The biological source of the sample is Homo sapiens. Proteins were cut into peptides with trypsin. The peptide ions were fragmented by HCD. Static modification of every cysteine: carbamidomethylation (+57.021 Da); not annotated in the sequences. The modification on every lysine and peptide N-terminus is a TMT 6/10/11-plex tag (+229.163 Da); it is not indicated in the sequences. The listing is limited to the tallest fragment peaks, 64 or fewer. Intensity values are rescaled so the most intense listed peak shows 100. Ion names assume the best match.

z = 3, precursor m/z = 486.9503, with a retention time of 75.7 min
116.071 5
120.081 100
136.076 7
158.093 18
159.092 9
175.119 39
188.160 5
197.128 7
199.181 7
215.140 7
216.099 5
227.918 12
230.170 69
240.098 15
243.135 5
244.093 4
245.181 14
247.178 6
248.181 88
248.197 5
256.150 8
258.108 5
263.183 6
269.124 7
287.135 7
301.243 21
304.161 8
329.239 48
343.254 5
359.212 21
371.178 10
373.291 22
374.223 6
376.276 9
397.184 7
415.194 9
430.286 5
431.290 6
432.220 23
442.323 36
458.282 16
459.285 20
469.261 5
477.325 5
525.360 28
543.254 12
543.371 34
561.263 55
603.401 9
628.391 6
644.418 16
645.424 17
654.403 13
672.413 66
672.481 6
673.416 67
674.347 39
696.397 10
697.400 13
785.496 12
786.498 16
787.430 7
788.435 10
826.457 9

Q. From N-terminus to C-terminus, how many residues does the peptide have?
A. The peptide has 10 residues.

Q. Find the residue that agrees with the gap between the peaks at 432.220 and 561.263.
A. Peak-to-peak difference 129.043; matches glutamate (E), residue mass 129.043.

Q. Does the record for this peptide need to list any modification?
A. Nope.

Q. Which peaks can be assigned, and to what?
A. y1 +R 175.119, y2 +E 304.161, y3 +Q 432.220, y4 +E 561.263, y5 +L 674.347, y6 +L 787.430, b1 +V 329.239, b2 +L 442.323, b3 +T 543.371, b4 +E 672.413, b5 +L 785.496, y1-NH3 158.093, y2-NH3 287.135, y3-NH3 415.194, y4-H2O 543.254, b3-H2O 525.360, b4-H2O 654.403, a1 301.243, a4 644.418, internal-LT-H2O 197.128, internal-LT 215.140, internal-EQ-H2O 240.098, internal-EL 243.135, internal-EQ 258.108, tag ion 230.170

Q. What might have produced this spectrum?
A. VLTELLEQER [0.99]

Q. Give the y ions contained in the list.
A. y1, y2, y3, y4, y5 and y6.

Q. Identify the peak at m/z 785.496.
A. What appears at m/z 785.496 is b5, namely the first 5 residues (VLTEL), charge 1+.